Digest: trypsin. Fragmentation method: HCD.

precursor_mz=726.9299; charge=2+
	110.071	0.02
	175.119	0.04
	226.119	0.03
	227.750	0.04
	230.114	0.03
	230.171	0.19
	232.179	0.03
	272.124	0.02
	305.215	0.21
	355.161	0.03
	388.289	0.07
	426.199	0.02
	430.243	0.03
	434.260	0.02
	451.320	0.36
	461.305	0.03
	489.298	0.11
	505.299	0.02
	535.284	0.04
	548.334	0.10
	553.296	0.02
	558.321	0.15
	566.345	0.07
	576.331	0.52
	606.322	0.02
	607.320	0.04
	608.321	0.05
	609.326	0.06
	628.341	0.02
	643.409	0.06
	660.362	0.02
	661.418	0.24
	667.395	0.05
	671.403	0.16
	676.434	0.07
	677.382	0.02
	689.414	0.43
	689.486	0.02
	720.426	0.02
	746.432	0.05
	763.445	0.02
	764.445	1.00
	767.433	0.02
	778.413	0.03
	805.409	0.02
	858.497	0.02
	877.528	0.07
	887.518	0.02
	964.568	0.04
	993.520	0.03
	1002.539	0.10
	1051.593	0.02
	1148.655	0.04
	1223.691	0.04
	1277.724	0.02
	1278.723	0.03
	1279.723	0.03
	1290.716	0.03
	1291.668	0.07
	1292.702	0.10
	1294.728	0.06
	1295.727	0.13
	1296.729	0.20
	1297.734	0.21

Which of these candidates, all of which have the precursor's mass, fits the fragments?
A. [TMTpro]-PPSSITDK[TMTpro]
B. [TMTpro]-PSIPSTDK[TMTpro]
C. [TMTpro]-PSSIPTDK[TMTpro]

C fits best.

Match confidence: 99%
Identified fragments:
ion	m/z
whole tag	305.215
y1+	451.320
a2+	461.305
b2+	489.298
a3+	548.334
b3-H2O+	558.321
y2+	566.345
b3+	576.331
a4+	661.418
y3+	667.395
b4-H2O+	671.403
b4+	689.414
y4-H2O+	746.432
y4+	764.445
y5+	877.528
b6+	887.518
y6+	964.568
b7+	1002.539
y7+	1051.593